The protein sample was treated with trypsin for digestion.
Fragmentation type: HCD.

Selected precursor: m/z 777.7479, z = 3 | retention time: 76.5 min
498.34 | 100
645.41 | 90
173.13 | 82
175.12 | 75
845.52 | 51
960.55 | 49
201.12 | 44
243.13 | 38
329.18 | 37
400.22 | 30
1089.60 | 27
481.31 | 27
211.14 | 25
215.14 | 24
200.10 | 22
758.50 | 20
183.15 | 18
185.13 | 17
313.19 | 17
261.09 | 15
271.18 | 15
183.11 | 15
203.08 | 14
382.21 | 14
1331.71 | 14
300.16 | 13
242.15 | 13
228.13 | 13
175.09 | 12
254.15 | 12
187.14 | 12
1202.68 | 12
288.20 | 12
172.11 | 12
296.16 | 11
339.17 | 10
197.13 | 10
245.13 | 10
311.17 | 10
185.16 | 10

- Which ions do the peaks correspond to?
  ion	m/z
y1+ +R	175.12
y2+ +L	288.20
y4+ +PL	498.34
y5+ +F	645.41
y6+ +L	758.50
y7+ +S	845.52
y8+ +D	960.55
y9+ +E	1089.60
y10+ +L	1202.68
y11+ +E	1331.71
b2+ +SI	201.12
b3+ +Q	329.18
b4+ +A	400.22
y2-NH3+	271.18
y4-NH3+	481.31
b2-H2O+	183.11
b3-H2O+	311.17
b4-H2O+	382.21
a2+	173.13
internal-QA-CO	172.11
internal-AM-CO	175.09
internal-PL-CO	183.15
internal-AL	185.13
internal-QA	200.10
internal-AM	203.08
internal-PL	211.14
internal-LE-CO	215.14
internal-GVA	228.13
internal-IQ	242.15
internal-LE	243.13
internal-FP	245.13
internal-ME	261.09
internal-LEG	300.16
internal-IQA	313.19

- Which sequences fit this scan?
    SIQALEGVAMELEDSLFPLLR (confidence 99%)